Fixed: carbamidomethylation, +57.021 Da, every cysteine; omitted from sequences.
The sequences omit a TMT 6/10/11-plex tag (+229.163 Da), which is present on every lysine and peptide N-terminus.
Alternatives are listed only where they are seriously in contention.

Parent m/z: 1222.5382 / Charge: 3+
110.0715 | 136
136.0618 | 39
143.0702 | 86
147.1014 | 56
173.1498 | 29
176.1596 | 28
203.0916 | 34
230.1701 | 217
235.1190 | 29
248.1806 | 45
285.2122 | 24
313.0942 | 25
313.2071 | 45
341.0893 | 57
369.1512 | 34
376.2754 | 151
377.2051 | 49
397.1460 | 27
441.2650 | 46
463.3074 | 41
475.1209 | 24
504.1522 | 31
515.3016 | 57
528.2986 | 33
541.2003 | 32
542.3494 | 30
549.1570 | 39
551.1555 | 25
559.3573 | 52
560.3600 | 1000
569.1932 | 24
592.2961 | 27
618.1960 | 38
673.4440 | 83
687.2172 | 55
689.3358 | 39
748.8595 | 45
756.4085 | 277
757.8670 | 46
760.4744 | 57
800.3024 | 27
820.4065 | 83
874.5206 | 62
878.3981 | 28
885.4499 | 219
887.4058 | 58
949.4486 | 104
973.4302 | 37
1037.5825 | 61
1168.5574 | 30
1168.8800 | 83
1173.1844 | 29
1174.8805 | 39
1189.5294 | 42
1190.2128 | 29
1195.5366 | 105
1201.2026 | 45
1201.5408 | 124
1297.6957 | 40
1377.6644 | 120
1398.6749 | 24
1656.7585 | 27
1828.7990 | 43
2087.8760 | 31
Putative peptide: M[Oxidation]QSLDEPWTEEEGDGSDHPY[Phospho]YNSIPSK - 0.95
PTMs: oxidation on M1 and phosphorylation on Y20
Monoisotopic mass: 3664.5958 Da
Share of listed intensity explained: 76%
Cleavages seen: 15 of 26
Protein match: SHC-transforming protein 3 (SHC3, Q92529)
Neutral mass: 3664.593 Da
Order not fixed by the main ion series: Q2-S3, L4-D5, P7-E12, G13-D14, G15-D17, P19-Y20
Fragment assignments:
- 110.0715: immonium H
- 230.1701: intact tag
- 235.1190: internal-HP
- 313.0942: internal-PY[Phospho]-CO
- 341.0893: internal-PY[Phospho]
- 376.2754: y1
- 377.2051: b1
- 397.1460: internal-GSDH
- 441.2650: b2-CH4SO
- 463.3074: y2
- 504.1522: internal-PY[Phospho]Y
- 528.2986: b3-CH4SO
- 542.3494: y3-H2O
- 560.3600: y3
- 592.2961: b3
- 618.1960: internal-PY[Phospho]YN
- 673.4440: y4
- 689.3358: y9++
- 748.8595: y10-H2O++
- 756.4085: b5-CH4SO
- 757.8670: y10++
- 760.4744: y5
- 820.4065: b5
- 874.5206: y6
- 878.3981: y13-H2O++
- 885.4499: b6-CH4SO
- 887.4058: y13++
- 949.4486: b6
- 973.4302: y15++
- 1037.5825: y7
- 1201.2026: precursor-CH4SO+++
- 1201.5408: precursor-CH4SO+++ iso1
- 1377.6644: y9
- 1398.6749: b10-CH4SO
- 1656.7585: b12-CH4SO
- 1828.7990: b14-CH4SO
- 2087.8760: b17-CH4SO

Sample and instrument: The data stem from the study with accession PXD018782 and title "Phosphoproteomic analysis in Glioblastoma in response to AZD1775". In terms of species, the sample is from Homo sapiens. The enzyme used for digestion was trypsin. Acquired with HCD fragmentation.